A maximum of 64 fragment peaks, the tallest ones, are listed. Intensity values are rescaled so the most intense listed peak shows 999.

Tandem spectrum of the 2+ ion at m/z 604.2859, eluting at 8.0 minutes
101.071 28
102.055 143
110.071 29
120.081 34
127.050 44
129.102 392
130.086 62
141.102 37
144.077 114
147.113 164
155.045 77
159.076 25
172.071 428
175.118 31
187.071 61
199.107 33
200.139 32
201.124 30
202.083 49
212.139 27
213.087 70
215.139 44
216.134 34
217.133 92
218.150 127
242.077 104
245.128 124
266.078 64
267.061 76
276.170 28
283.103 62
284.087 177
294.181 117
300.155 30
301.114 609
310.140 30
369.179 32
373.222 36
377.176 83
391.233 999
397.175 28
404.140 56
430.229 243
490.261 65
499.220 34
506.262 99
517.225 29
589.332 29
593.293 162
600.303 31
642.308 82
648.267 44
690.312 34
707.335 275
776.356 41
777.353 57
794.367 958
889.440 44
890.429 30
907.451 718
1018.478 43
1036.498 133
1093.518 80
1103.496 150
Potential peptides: {"NGELSNSDPFK": 0.99}
Elemental formula: C51H78N14O20
Theoretical neutral mass: 1206.5517 Da
Precursor mass error: +4.6 ppm
Share of listed intensity explained: 80%
Bond coverage: 10 of 10
Order taken from the database: none
Fragment annotation:
101.071 28 none
102.055 143 immonium E
110.071 29 none
120.081 34 immonium F
127.050 44 none
129.102 392 y1-H2O+
130.086 62 y1-NH3+
141.102 37 none
144.077 114 a2+
147.113 164 y1+
155.045 77 b2-NH3+
159.076 25 int(GE-CO)
172.071 428 b2+
175.118 31 none
187.071 61 int(GE)
199.107 33 none
200.139 32 none
201.124 30 int(LS)
202.083 49 int(SN)
212.139 27 none
213.087 70 int(DP)
215.139 44 none
216.134 34 none
217.133 92 int(PF-CO)
218.150 127 none
242.077 104 none
245.128 124 int(PF)
266.078 64 none
267.061 76 none
276.170 28 y2-H2O+
283.103 62 b3-H2O+
284.087 177 b3-NH3+
294.181 117 y2+
300.155 30 int(GEL)
301.114 609 b3+
310.140 30 none
369.179 32 none
373.222 36 y3-H2O+
377.176 83 none
391.233 999 y3+
397.175 28 b4-NH3+
404.140 56 int(SNSD)
430.229 243 none
490.261 65 none
499.220 34 none
506.262 99 y4+
517.225 29 none
589.332 29 none
593.293 162 y5+
600.303 31 none
642.308 82 none
648.267 44 none
690.312 34 y6-NH3+
707.335 275 y6+
776.356 41 y7-H2O+
777.353 57 none
794.367 958 y7+
889.440 44 y8-H2O+
890.429 30 y8-NH3+
907.451 718 y8+
1018.478 43 y9-H2O+
1036.498 133 y9+
1093.518 80 y10+
1103.496 150 none

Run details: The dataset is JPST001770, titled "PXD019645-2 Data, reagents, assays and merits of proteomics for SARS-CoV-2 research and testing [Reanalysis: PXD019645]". The digesting enzyme was trypsin. MS used: Orbitrap Fusion Lumos.